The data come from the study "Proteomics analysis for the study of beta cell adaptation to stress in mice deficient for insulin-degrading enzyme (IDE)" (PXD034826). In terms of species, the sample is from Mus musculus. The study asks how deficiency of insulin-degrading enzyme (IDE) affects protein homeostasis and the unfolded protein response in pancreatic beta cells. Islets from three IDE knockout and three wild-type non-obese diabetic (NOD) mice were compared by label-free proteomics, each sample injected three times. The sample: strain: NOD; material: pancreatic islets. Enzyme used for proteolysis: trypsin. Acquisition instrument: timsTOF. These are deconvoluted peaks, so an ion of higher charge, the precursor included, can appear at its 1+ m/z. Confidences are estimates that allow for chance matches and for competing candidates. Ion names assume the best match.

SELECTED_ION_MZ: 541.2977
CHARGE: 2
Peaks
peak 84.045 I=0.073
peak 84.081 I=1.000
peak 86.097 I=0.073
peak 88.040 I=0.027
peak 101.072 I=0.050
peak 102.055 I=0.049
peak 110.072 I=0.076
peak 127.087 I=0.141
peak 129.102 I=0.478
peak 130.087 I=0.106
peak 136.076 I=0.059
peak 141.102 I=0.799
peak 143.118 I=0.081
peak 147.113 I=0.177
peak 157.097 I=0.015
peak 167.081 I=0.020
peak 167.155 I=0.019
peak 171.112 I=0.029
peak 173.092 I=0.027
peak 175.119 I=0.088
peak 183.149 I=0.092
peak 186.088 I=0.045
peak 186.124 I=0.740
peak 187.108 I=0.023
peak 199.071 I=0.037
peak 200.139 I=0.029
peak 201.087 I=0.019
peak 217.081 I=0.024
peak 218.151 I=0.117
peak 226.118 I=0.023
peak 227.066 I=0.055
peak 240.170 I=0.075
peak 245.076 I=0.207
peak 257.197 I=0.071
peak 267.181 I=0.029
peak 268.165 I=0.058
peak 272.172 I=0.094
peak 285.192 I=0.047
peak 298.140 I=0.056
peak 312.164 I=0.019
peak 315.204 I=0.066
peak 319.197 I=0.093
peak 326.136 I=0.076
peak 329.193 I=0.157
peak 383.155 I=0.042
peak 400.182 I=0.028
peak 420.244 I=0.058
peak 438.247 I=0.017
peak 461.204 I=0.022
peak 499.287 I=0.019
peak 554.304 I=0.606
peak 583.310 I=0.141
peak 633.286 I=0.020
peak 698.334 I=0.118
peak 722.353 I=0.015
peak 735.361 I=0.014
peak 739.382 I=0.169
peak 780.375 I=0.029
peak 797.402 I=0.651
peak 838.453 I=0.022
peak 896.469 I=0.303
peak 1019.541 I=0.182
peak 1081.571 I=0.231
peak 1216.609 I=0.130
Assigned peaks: 84.081 -> imm. K-NH3 | 88.040 -> imm. D | 129.102 -> y1-H2O | 130.087 -> y1-NH3 | 136.076 -> imm. Y | 147.113 -> y1 | 186.124 -> b1 | 200.139 -> y2-H2O | 218.151 -> y2 | 257.197 -> a2 | 267.181 -> b2-H2O | 268.165 -> b2-NH3 | 285.192 -> b2 | 319.197 -> y3 | 420.244 -> y4 | 499.287 -> b4 | 583.310 -> y5 | 698.334 -> y6 | 780.375 -> y7-NH3 | 797.402 -> y7 | 896.469 -> y8
Peptide: (cam)-KVVDYTTAK - good or K(cam)VVDYTTAK - speculative
Molecular formula: C48H80N12O16
Precursor error: -0.6 ppm
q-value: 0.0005
Species: Mus musculus
Observed mass: 1080.581 Da